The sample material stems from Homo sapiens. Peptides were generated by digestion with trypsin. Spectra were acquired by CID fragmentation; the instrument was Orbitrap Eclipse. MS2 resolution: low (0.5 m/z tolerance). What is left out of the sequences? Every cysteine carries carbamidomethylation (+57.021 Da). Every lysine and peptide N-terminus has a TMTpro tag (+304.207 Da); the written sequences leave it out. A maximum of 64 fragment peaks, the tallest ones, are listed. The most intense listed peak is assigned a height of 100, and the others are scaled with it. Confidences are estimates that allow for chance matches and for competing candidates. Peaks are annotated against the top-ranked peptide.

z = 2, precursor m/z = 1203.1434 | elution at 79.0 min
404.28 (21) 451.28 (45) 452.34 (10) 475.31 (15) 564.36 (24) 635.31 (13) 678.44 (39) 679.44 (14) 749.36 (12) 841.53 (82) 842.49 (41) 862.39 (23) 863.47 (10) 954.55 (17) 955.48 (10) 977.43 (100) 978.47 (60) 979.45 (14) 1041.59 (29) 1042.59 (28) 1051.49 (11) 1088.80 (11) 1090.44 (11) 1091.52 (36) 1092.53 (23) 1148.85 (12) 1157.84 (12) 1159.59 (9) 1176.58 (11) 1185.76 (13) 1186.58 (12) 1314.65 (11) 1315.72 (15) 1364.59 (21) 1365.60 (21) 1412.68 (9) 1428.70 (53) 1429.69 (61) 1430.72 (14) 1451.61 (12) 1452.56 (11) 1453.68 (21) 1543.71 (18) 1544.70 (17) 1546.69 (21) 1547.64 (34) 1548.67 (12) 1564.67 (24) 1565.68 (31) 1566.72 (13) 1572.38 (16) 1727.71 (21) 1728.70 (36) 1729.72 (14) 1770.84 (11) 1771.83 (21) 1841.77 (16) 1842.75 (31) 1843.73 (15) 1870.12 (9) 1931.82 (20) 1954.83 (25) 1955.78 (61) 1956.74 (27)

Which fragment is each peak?
m/z 404.28: b1
m/z 451.28: y1
m/z 452.34: y1+i
m/z 475.31: b2
m/z 564.36: y2
m/z 635.31: b3
m/z 678.44: y3
m/z 679.44: y3+i
m/z 749.36: b5
m/z 841.53: y4
m/z 842.49: y4+i
m/z 862.39: b6
m/z 863.47: b6+i
m/z 954.55: y5
m/z 955.48: y5+i
m/z 977.43: b7
m/z 978.47: b7+i
m/z 1041.59: y6
m/z 1091.52: b8
m/z 1092.53: b8+i
m/z 1176.58: a9
m/z 1314.65: y8
m/z 1364.59: b10
m/z 1365.60: b10+i
m/z 1428.70: y9
m/z 1451.61: b11
m/z 1452.56: b11+i
m/z 1543.71: y10
m/z 1544.70: y10+i
m/z 1546.69: b12-18
m/z 1564.67: b12
m/z 1727.71: b13
m/z 1770.84: y13
m/z 1841.77: b14
m/z 1954.83: b15

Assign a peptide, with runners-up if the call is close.
1. VACGGLDNICSIYNLK (0.99)

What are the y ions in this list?
y1, y2, y3, y4, y5, y6, y8, y9, y10 and y13.